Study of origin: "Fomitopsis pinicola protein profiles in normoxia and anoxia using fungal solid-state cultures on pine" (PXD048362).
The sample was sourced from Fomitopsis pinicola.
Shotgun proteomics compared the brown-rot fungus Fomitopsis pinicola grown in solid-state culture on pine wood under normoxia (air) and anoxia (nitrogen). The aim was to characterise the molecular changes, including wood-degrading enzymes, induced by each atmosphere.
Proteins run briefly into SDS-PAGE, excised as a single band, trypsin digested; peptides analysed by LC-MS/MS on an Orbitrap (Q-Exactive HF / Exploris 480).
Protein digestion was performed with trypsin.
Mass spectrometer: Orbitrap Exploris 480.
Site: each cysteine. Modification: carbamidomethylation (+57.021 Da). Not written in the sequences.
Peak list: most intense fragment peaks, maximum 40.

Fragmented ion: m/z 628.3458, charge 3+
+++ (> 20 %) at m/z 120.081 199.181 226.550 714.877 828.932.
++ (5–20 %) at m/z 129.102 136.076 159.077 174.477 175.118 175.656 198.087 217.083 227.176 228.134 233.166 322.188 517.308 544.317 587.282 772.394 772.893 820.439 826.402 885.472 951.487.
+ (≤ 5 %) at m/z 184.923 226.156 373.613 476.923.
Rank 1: LLLDPEDVSLRDAATVR - 0.90
Modified residues: none | Formula: C81H139N23O28 | Error: -0.2 ppm | Matched intensity: 48% | Observed mass: 1882.016 Da
Fragment annotation: 175.12: y1, 517.31: y5, 544.32: y10²⁺, 714.88: y13²⁺, 772.39: y14²⁺, 828.93: y15²⁺, 885.47: y16²⁺, 227.18: b2, 199.18: a2, 772.89: y14²⁺ M+1